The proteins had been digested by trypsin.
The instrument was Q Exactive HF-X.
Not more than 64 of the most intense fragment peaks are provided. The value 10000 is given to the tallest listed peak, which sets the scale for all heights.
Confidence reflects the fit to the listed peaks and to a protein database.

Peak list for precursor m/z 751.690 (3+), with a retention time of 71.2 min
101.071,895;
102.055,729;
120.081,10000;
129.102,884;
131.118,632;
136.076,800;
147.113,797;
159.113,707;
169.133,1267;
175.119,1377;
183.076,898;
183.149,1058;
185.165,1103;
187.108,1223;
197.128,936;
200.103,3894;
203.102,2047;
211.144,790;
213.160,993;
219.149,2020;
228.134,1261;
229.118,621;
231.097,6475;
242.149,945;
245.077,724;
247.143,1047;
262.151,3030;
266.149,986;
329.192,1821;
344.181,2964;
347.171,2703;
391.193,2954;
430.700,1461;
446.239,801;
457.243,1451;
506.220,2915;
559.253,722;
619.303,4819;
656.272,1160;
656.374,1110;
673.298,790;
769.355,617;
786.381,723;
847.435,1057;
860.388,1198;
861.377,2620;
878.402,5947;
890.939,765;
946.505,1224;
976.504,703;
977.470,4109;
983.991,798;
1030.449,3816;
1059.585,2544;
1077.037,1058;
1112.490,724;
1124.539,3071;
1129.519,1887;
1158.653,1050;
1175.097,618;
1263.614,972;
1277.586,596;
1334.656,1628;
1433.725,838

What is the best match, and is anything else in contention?
LQGMENLEDVFVQMLDESR
Match confidence: confident, 99%

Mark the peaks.
101.071: immonium Q, 102.055: immonium E, 120.081: immonium F, 175.119: y1, 219.149: internal-VF-28, 228.134: internal-NL, 229.118: internal-LD, 242.149: b2, 245.077: internal-ED, 247.143: internal-VF, 262.151: y2, 391.193: y3, 430.700: y7-18^2, 506.220: y4, 559.253: b5, 619.303: y5, 656.272: b6-17, 673.298: b6, 769.355: b7-17, 786.381: b7, 860.388: y7-18, 861.377: y7-17, 878.402: y7, 977.470: y8, 1030.449: b9, 1112.490: b10-17, 1124.539: y9, 1129.519: b10

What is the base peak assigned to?
The annotation at m/z 120.081 is immonium F, which stands for the immonium ion of phenylalanine.

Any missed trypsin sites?
Count: 0.

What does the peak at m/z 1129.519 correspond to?
mz=1129.519; ion=b10; description=the first 10 residues (LQGMENLEDV), charge 1+

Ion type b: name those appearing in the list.
b2, b5, b6, b7, b9 and b10.